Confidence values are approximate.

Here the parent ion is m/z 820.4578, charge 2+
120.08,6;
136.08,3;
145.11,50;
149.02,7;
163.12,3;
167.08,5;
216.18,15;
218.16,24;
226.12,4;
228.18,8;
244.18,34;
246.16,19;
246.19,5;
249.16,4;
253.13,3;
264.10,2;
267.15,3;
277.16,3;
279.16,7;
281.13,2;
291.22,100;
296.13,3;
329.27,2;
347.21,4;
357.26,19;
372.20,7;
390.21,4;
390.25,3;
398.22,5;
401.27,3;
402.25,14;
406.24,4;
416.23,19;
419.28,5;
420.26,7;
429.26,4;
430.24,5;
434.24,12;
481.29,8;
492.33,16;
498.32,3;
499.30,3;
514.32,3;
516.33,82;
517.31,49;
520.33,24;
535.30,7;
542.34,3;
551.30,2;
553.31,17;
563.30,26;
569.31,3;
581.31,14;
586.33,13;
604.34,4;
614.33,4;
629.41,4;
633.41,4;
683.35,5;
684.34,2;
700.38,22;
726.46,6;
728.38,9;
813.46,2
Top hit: [iTRAQ4plex]-VIYINS[Phospho]PLPQK[iTRAQ4plex]
Estimated confidence: near certain
Other candidates: none in contention
Mods: an iTRAQ 4-plex tag on the N-terminus, phosphorylation on S6 and an iTRAQ 4-plex tag on K11; Chemical formula: C68[13C]6H123N16[15N]2O21P; Precursor mass error: +1.3 ppm; Explained intensity: 52%; Bonds covered: 9 of 10; From protein: Little elongation complex subunit 2 (ICE2, Q659A1); Location: 321-331; Protein's organism: Homo sapiens
Assignments:
- y1, 291.22
- y2, 419.28
- y3, 516.33
- y4, 629.41
- y5, 726.46
- b1, 244.18
- b2, 357.26
- b3, 520.33
- b4, 633.41
- y2-H2O, 401.27
- y2-NH3, 402.25
- y3-H2O, 498.32
- y3-NH3, 499.30
- a1, 216.18
- a2, 329.27
- a3, 492.33
- internal PQ, 226.12
- internal IY-CO, 249.16
- internal IY, 277.16
- imm(Y), 136.08
- whole tag, 145.11

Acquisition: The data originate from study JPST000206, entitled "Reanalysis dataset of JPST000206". Material from Homo sapiens was analysed. Sample details: strain: HCT116; material: cells; extract: IMAC phosphopeptide enrichment; itraq mix: metastatic clone (116, 117) and non-metastatic parent clone (114, 115). The protease used was trypsin. Acquisition instrument: LTQ Orbitrap Velos.